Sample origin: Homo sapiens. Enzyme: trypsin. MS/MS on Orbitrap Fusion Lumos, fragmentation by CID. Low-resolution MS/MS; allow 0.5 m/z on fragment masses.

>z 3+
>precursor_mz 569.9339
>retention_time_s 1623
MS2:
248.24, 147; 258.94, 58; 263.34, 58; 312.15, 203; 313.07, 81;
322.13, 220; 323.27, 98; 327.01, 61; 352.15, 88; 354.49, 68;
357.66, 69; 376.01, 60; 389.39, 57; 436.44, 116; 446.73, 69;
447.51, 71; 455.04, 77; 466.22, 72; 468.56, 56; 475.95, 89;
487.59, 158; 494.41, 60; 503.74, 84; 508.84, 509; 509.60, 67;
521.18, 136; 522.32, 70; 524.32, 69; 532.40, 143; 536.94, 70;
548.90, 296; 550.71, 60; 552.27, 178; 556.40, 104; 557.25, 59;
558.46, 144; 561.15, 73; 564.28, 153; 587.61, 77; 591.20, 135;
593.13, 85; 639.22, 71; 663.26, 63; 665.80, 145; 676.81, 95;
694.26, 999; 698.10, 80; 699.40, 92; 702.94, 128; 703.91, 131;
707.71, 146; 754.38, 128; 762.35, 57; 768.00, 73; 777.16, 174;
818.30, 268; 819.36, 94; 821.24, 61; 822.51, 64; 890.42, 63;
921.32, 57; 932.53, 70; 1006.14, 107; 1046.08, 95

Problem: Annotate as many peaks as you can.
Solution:
mz,ion
312.15,y2 +HR
556.40,y4 +ED
352.15,y5++ +M[Oxidation]
818.30,y6 +D
466.22,y7++ +L
665.80,y11++
694.26,y12++ +G
762.35,y13++ +H
508.84,y13+++
532.40,y14+++ +A
322.13,b3 +LAH
663.26,b7
389.39,b8++ +N
890.42,b9 +L
503.74,b10++ +D
819.36,y6 M+1

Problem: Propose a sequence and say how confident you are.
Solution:
#1 LAHGGQVNLDM[Oxidation]EDHR (prob. 99%)

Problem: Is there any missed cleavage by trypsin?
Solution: No, none.

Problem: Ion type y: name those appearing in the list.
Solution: y2, y4, y5, y6, y7, y11, y12, y13 and y14.

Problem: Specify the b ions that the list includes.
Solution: b3, b7, b8, b9 and b10.